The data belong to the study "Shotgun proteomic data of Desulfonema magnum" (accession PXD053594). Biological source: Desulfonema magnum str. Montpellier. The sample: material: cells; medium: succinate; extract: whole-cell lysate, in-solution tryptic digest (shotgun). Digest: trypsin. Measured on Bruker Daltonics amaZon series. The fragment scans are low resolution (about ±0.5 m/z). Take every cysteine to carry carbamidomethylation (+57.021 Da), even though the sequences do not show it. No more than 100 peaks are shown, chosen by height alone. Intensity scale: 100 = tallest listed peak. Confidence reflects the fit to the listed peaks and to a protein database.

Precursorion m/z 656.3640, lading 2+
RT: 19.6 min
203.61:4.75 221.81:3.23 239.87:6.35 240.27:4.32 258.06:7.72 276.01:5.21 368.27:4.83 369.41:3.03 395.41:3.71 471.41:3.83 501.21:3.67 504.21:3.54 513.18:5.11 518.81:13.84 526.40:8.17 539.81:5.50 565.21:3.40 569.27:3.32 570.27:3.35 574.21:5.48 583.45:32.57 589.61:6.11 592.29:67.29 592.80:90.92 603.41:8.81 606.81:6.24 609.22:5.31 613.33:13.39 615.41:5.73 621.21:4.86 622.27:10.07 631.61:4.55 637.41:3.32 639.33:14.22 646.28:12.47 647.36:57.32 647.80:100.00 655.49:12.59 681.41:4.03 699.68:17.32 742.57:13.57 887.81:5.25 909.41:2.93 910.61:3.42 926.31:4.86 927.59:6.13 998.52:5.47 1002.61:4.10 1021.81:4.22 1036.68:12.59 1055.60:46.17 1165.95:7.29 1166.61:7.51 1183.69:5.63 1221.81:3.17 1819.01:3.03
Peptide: KKEIAESLHEK
P(correct): 99%
Mods: none
Calculated mass: 1310.7194 Da
Intensity explained: 54%
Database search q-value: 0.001
Protein: Large ribosomal subunit protein uL10 (rplJ, A0A975BHY6)
Location: 6-16
Neutral mass: 1310.713 Da
Matched peaks: b2-NH3 = 240.27, b3-H2O = 368.27, y3-H2O = 395.41, a4 = 471.41, b9++ = 518.81, y4 = 526.40, b5 = 570.27, b10++ or y10-H2O++ = 583.45, y10++ = 592.80, y5 = 613.33, prec-H2O++ = 647.80, b6-H2O = 681.41, b6 = 699.68, y6 = 742.57, y8-NH3 = 909.41, b9 = 1036.68, y9 = 1055.60, y10-NH3 = 1166.61, y10 = 1183.69